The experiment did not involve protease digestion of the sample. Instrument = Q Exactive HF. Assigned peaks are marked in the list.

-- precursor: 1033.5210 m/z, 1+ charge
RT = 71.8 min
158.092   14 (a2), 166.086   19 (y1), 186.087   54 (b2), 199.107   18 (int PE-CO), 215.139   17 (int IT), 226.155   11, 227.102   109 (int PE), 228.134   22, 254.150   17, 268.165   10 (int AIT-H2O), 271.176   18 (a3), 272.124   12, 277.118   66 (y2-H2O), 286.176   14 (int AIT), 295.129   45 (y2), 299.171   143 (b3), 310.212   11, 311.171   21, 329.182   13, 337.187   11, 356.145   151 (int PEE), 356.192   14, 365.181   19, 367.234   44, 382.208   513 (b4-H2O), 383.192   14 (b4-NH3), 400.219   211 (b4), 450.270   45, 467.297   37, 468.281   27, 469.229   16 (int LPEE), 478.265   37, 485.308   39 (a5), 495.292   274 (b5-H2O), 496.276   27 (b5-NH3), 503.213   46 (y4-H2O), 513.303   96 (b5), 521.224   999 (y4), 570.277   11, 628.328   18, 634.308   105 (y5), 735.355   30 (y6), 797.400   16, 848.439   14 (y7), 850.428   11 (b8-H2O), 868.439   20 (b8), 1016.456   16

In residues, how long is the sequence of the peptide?
9 residues.

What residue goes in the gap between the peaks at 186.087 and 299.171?
Difference 113.084, in line with leucine or isoleucine (L/I) (residue mass 113.084).

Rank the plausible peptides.
NAITLPEEF (firm)

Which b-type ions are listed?
b2, b3, b4, b5 and b8.

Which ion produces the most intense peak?
For m/z 521.224, the assignment is y4: the last 4 residues (PEEF), charge 1+.